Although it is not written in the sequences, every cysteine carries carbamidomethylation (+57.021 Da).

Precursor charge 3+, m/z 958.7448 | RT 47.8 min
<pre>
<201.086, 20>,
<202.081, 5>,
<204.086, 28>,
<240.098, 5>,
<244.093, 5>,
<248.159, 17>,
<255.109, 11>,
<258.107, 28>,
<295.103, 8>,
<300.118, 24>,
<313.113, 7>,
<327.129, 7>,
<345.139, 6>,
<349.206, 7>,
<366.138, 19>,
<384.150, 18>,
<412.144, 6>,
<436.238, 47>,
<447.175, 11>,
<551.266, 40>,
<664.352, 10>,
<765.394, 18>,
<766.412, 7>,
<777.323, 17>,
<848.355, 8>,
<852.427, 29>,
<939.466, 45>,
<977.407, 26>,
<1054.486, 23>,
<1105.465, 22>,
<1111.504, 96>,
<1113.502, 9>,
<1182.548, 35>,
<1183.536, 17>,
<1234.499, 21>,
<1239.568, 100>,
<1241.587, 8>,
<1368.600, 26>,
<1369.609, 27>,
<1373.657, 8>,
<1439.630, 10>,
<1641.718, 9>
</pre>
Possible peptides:
* STEESKDAEGAEGGSAEGAGDSSTLDSTTK - firm
Modifications: none
Elemental formula: C111H180N32O57
Calculated monoisotopic mass: 2873.2170 Da
Mass error: -1.5 ppm
Bonds covered: 20 of 29
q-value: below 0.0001
Source protein: Enolase-phosphatase E1 (si:ch211-137a8.4, X1WH50)
Residues: 262-291
Assigned peaks: y2 248.159, y3 349.206, y4 436.238, y5 551.266, y6 664.352, y7 765.394, y8 852.427, y9 939.466, y10 1054.486, y11 1111.504, y12 1182.548, y13 1239.568, y14 1368.600, y15 1439.630, b4 447.175, b7 777.323, b8 848.355, b9 977.407, b11 1105.465, b12 1234.499, b3-H2O 300.118, int(AE) 201.086, int(GGS) 202.081, int(AEG-H2O) 240.098, int(EGG) 244.093, int(AEG) 258.107, int(GSAE) 345.139, y14 13C 1369.609

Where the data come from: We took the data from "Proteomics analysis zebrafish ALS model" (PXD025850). The origin of the sample is Danio rerio. Recorded for this sample: material: whole larvae; time: 6 days post fertilization. enzyme=trypsin. The experiment used Q Exactive as its mass spectrometer.